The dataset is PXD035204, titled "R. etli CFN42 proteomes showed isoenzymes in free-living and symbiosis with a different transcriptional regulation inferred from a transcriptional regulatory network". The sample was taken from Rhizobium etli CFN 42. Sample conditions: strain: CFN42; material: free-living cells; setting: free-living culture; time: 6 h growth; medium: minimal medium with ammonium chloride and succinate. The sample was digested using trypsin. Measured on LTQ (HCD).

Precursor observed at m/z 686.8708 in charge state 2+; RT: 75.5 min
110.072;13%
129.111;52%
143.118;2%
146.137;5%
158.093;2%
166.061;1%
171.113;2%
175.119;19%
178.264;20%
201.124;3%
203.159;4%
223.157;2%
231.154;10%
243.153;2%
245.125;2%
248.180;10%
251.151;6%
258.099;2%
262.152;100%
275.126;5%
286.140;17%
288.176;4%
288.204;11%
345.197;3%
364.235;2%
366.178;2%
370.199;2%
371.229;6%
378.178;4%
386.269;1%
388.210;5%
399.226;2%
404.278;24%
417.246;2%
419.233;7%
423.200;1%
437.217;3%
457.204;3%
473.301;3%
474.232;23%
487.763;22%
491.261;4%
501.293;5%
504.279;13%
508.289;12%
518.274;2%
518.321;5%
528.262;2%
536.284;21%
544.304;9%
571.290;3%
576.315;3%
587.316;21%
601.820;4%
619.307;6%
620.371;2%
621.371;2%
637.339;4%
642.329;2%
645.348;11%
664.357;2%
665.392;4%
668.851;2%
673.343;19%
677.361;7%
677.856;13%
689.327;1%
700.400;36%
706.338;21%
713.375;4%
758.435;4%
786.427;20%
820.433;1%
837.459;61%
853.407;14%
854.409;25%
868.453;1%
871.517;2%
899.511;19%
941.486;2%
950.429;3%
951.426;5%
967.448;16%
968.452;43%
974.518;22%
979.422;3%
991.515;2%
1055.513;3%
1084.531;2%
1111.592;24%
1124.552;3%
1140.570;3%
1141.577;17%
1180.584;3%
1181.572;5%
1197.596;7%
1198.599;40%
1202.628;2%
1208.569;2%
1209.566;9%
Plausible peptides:
#1 VADIHHLLPDSR | confident, 99%
Modifications: none
Elemental formula: C60H97N19O18
Calculated mass: 1371.7259 Da
Precursor error: +0.8 ppm
Intensity explained: 54%
Bonds covered: 10 of 11
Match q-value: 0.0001
From protein: prephenate dehydratase (pheA, Q2KDY0)
Taxon: Rhizobium etli
Order not shown by the fragments: P9-D10
Fragment ions: 262.152: y2, 837.459: y7, 700.400: y6, 1111.592: b10, 474.232: y4, 974.518: y8, 487.763: y8^2, 587.316: y5, 536.284: b5, 786.427: b7, 899.511: b8, 175.119: y1, 673.343: b6, 286.140: b3, 110.072: imm H, 508.289: a5, 645.348: a6, 544.304: y9^2, 419.233: y7^2, 251.151: internal IH, 371.229: a4, 275.126: internal HH, 501.293: internal IHHL, 388.210: internal IHH, 601.820: y10^2, 637.339: y11^2, 758.435: a7, 457.204: y4-NH3, 437.217: internal ADIH, 171.113: b2, 1202.628: y10, 158.093: y1-NH3, 364.235: internal HLL, 871.517: a8, 366.178: internal DIH, 399.226: b4, 143.118: a2, 245.125: y2-NH3, 223.157: internal IH-CO, 518.274: b5-H2O, 820.433: y7-NH3